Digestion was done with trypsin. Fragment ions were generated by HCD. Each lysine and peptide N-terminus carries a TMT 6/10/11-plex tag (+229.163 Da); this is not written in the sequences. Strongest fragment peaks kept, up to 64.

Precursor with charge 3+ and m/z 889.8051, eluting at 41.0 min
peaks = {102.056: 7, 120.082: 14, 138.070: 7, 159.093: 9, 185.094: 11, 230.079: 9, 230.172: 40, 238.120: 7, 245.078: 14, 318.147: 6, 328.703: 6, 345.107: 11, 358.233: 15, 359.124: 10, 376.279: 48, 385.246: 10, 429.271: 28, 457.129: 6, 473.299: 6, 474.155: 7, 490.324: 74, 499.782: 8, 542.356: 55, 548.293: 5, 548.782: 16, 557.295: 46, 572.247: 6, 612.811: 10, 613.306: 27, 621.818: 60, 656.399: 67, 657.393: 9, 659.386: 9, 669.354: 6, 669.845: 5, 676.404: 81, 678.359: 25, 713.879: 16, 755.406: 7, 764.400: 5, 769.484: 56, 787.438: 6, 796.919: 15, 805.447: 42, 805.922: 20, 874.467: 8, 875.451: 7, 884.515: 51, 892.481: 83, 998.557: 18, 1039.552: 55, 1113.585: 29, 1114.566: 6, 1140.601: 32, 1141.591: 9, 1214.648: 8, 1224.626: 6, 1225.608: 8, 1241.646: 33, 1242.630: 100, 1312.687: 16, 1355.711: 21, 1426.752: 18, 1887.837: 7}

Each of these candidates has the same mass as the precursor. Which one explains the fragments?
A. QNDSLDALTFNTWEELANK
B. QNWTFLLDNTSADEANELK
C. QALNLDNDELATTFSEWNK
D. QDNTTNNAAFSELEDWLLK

C, peptide QALNLDNDELATTFSEWNK.

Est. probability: 99%
Annotation:
- 376.28: y1
- 490.32: y2
- 676.40: y3
- 805.45: y4
- 892.48: y5
- 1039.55: y6
- 1140.60: y7
- 1241.65: y8
- 1312.69: y9
- 358.23: b1
- 429.27: b2
- 542.36: b3
- 656.40: b4
- 769.48: b5
- 884.52: b6
- 998.56: b7
- 1113.59: b8
- 1242.63: b9
- 1355.71: b10
- 1426.75: b11
- 473.30: y2-NH3
- 787.44: y4-H2O
- 874.47: y5-H2O
- 875.45: y5-NH3
- 612.81: y8-NH3 2+
- 1224.63: b9-H2O
- 1225.61: b9-NH3
- 230.08: DN internal
- 245.08: DE internal
- 345.11: DND internal
- 359.12: NDE internal
- 474.16: DNDE internal
- 102.06: imm(E)
- 120.08: imm(F)
- 159.09: imm(W)
- 230.17: tag ion